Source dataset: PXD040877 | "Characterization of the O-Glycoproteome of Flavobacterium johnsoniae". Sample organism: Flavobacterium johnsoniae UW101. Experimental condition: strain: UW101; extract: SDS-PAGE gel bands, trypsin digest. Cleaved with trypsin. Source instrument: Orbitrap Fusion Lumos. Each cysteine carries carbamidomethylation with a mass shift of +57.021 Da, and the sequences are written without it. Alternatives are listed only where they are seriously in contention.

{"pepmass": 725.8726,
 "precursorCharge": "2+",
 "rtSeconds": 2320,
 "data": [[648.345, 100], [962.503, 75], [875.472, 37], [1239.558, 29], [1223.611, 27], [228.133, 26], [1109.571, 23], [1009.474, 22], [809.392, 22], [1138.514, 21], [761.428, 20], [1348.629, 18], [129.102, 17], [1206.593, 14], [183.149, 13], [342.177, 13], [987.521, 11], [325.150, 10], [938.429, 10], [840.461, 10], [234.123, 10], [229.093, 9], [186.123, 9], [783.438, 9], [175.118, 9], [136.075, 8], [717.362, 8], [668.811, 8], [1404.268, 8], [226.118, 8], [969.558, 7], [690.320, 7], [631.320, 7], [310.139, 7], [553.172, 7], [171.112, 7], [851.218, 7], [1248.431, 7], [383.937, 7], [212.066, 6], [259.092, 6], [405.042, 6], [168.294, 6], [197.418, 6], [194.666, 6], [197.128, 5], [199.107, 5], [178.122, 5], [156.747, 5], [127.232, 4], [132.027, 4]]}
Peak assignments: y1 at 175.118, internal PQ at 226.118, b2 at 228.133, internal NN at 229.093, b3-NH3 at 325.150, b3 at 342.177, y5-NH3 at 631.320, y5 at 648.345, b6 at 690.320, parent-NH3++ at 717.362, y6 at 761.428, y7 at 875.472, y8 at 962.503, y9 at 1109.571, y10-NH3 at 1206.593, y10 at 1223.611
Likeliest peptide: INNFSNLPQFTR
Probability correct: 0.99
Other candidates: n/a
Formula: C65H99N19O19
Precursor error: -4.0 ppm
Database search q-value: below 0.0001
Taxon: Flavobacterium johnsoniae
Observed mass: 1449.731 Da